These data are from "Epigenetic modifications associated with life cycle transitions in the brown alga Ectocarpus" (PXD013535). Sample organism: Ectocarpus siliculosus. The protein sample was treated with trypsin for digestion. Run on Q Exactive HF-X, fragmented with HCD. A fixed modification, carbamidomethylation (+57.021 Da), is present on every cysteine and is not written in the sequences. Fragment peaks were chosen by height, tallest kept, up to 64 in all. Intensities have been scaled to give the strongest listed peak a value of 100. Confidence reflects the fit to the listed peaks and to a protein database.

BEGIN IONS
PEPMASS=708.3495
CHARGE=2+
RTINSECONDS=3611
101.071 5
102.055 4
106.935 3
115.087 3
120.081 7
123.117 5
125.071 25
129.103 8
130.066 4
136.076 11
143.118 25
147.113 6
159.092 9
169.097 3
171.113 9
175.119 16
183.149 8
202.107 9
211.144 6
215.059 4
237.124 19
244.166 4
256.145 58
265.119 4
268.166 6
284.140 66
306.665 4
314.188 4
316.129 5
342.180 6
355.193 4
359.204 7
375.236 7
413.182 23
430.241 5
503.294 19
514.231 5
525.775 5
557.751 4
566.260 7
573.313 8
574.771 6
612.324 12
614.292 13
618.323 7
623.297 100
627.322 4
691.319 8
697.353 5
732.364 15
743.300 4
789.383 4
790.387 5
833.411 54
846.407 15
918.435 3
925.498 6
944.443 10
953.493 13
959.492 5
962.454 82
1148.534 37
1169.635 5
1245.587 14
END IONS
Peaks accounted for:
| m/z | ion |
|---|---|
| 623.297 | y10 2+ |
| 962.454 | y8 |
| 284.140 | int. PW |
| 256.145 | int. PW-CO |
| 833.411 | y7 |
| 1148.534 | y9 |
| 143.118 | a2 |
| 413.182 | int. PWE |
| 503.294 | y4 |
| 175.119 | y1 |
| 732.364 | y6 |
| 1245.587 | y10 |
| 614.292 | y10-H2O 2+ |
| 944.443 | y8-H2O |
| 159.092 | Imm-W |
| 171.113 | b2 |
| 183.149 | int. LP-CO |
| 375.236 | y3 |
| 618.323 | y5 |
| 566.260 | y9-NH3 2+ |
| 268.166 | b3 |
| 574.771 | y9 2+ |
| 211.144 | int. LP |
| 316.129 | int. WE |
| 514.231 | int. PWET |
| 101.071 | Imm-Q |
| 102.055 | Imm-E |
| 743.300 | int. PWETND |
Ranked matches: {"GLPWETNDQSLR": "confident"}
Monoisotopic mass: 1414.6841 Da | Precursor mass error: +0.3 ppm | Explained intensity: 72% | Cleavages seen: 9 of 11 | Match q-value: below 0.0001 | Protein: RRM domain-containing protein (Uncharacterized, D7FN41) | Observed mass: 1414.684 Da | Residues the ladder does not order: G1-L2, S10-L11